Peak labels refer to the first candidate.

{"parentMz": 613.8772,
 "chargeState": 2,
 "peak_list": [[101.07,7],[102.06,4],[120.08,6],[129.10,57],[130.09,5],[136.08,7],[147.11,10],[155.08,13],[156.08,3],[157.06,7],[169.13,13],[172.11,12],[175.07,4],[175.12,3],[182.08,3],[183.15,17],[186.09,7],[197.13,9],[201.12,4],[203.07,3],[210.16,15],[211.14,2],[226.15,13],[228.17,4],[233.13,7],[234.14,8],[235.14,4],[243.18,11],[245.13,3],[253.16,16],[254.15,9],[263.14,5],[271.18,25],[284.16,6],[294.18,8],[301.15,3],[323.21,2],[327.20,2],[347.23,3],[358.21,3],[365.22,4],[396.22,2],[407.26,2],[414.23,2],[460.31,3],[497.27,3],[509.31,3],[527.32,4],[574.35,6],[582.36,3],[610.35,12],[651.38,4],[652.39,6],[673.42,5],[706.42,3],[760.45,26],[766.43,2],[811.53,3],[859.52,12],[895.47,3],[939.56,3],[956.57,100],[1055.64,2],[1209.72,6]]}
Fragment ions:
y1: 147.11
y2: 234.14
y3: 347.23
y4: 460.31
y5: 574.35
y6: 673.42
y7: 760.45
y8: 859.52
y9: 956.57
y10: 1055.64
b1: 172.11
b2: 271.18
b6(2+): 327.20
y1-H2O: 129.10
y1-NH3: 130.09
b2-H2O: 253.16
b2-NH3: 254.15
a2: 243.18
int. VP-CO: 169.13
int. VP: 197.13
int. LS: 201.12
int. SVN: 301.15
int. SVNL: 414.23
int. PVSVN: 497.27
int. PVSVNL: 610.35
Best candidate: [Carbamyl]-KVPVSVNLLSK
Conf.: 80%
Other possibilities: K[Carbamyl]VPVSVNLLSK 10%
Positional isomers that this scan does not fully resolve.

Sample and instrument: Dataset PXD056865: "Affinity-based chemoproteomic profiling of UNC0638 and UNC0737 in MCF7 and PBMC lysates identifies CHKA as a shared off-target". The origin of the sample is Homo sapiens. Sample details: strain: peripheral blood mononuclear cells; material: whole cell lysate; extract: affinity pull-down on immobilised UNC0965 (biotinylated UNC0638). The digest was prepared with trypsin. Instrument = Q Exactive. The software merged each recognised isotope cluster into one peak at charge 1.